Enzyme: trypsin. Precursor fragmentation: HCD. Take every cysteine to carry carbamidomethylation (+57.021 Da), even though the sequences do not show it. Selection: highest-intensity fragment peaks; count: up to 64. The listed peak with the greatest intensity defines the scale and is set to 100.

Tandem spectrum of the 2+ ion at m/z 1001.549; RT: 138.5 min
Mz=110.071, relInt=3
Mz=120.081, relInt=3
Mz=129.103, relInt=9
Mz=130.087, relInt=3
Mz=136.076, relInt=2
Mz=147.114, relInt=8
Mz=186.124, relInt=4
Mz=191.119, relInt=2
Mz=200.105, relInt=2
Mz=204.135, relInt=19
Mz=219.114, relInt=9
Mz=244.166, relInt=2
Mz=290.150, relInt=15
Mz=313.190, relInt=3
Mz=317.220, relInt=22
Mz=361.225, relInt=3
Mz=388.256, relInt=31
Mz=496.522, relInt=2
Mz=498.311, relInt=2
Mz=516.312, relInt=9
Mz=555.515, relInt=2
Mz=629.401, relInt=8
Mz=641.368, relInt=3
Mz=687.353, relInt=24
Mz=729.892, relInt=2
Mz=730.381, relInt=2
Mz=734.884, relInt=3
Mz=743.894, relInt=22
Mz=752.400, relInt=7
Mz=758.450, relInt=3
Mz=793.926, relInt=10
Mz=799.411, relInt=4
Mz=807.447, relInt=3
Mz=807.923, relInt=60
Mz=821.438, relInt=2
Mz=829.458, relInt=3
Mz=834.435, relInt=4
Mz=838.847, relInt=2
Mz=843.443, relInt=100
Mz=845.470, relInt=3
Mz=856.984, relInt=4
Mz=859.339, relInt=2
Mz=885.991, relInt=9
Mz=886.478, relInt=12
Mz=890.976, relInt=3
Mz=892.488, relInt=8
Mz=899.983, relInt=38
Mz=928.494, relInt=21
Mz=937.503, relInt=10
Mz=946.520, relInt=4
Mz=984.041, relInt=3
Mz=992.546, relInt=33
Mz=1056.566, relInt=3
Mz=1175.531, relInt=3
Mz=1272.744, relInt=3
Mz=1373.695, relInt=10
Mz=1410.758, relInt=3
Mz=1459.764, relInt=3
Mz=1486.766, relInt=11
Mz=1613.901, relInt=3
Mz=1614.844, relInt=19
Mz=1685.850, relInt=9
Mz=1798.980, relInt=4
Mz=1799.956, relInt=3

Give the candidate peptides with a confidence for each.
- FAAVGFHRGLTSELQALGK - secure

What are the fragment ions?
ion	m/z
imm. H	110.07
imm. F	120.08
y(1)-H2O	129.10
y(1)-NH3	130.09
y(1)	147.11
y(2)-H2O	186.12
a(2)	191.12
int. QA	200.11
y(2)	204.14
b(2)	219.11
b(3)	290.15
int. LQA	313.19
y(3)	317.22
y(4)	388.26
y(5)	516.31
y(6)	629.40
b(13)^2+	687.35
b(7)	730.38
b(14)-H2O^2+	734.88
b(14)^2+	743.89
y(7)	758.45
b(15)-NH3^2+	799.41
y(15)^2+	807.45
b(15)^2+	807.92
b(16)-H2O^2+	834.44
b(16)^2+	843.44
y(8)	845.47
y(16)^2+	856.98
b(8)	886.48
b(17)-H2O^2+	890.98
y(17)^2+	892.49
b(17)^2+	899.98
b(18)^2+	928.49
y(9)	946.52
prec-H2O^2+	992.55
b(10)	1056.57
y(12)	1272.74
b(13)	1373.70
b(14)	1486.77
y(15)	1613.90
b(15)	1614.84
b(16)	1685.85
b(17)	1798.98